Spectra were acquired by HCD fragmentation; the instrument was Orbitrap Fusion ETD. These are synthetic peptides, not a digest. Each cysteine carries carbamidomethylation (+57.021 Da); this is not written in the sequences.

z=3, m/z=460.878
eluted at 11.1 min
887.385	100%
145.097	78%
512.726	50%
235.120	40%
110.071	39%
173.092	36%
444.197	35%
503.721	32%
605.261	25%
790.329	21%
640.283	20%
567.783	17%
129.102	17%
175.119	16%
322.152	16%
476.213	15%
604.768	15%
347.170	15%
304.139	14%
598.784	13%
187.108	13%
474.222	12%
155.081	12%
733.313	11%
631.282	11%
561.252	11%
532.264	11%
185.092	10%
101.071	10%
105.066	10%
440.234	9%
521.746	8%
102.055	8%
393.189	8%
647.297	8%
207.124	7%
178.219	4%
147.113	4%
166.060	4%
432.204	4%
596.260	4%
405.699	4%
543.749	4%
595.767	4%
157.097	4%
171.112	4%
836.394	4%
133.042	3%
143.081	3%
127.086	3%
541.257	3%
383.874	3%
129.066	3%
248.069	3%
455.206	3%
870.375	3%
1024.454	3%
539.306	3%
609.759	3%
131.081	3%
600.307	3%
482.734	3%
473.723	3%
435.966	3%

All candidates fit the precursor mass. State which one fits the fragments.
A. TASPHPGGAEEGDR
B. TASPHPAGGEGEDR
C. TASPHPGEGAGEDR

A, i.e. TASPHPGGAEEGDR. Totals of matched b and y ions: 14 for A, 12 for B and 12 for C.

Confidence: near certain
Labelled peaks: 175.119 [y1]; 347.170 [y3]; 476.213 [y4]; 605.261 [y5]; 733.313 [y7]; 790.329 [y8]; 887.385 [y9]; 444.197 [y9^2]; 1024.454 [y10]; 512.726 [y10^2]; 561.252 [y11^2]; 604.768 [y12^2]; 640.283 [y13^2]; 173.092 [b2]; 503.721 [y10-18^2]; 595.767 [y12-18^2]; 596.260 [y12-17^2]; 631.282 [y13-18^2]; 155.081 [b2-18]; 145.097 [a2]; 455.206 [prec-17^3]; 101.071 [int(GA-28)]; 129.066 [int(GA)]; 157.097 [int(SP-28)]; 185.092 [int(SP)]; 207.124 [int(PH-28)]; 235.120 [int(PH)]; 304.139 [int(SPH-18)]; 322.152 [int(SPH)]; 393.189 [int(ASPH)]; 102.055 [immonium E]; 110.071 [immonium H]